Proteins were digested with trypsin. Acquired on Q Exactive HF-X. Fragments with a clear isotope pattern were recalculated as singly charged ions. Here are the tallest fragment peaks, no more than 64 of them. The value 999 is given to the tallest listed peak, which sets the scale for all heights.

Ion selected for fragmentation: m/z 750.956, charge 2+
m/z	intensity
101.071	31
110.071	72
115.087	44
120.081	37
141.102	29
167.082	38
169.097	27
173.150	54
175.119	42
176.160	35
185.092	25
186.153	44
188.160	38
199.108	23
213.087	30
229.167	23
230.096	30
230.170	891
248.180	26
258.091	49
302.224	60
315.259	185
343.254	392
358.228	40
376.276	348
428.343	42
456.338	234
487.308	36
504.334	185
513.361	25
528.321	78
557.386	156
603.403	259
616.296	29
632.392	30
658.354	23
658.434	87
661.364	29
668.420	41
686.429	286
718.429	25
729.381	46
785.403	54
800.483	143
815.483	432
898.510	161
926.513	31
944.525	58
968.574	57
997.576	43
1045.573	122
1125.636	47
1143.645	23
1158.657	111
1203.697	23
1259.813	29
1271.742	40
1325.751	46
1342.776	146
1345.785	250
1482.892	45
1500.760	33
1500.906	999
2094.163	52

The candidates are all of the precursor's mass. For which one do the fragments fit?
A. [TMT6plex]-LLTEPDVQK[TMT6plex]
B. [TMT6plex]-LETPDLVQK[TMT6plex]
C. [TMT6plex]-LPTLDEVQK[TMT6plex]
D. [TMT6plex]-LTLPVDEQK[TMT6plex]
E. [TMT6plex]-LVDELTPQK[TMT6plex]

A, i.e. [TMT6plex]-LLTEPDVQK[TMT6plex].

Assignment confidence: near certain
Peak assignments: 101.071 imm. Q; 185.092 internal PD-CO; 213.087 internal PD; 230.170 cleaved tag; 315.259 a_1; 343.254 b_1; 376.276 y_1; 428.343 a_2; 456.338 b_2; 487.308 y_2-NH3; 504.334 y_2; 557.386 b_3; 603.403 y_3; 658.434 a_4; 668.420 b_4-H2O; 686.429 b_4; 718.429 y_4; 815.483 y_5; 898.510 b_6; 926.513 y_6-H2O; 944.525 y_6; 997.576 b_7; 1045.573 y_7; 1125.636 b_8; 1158.657 y_8; 1500.906 precursor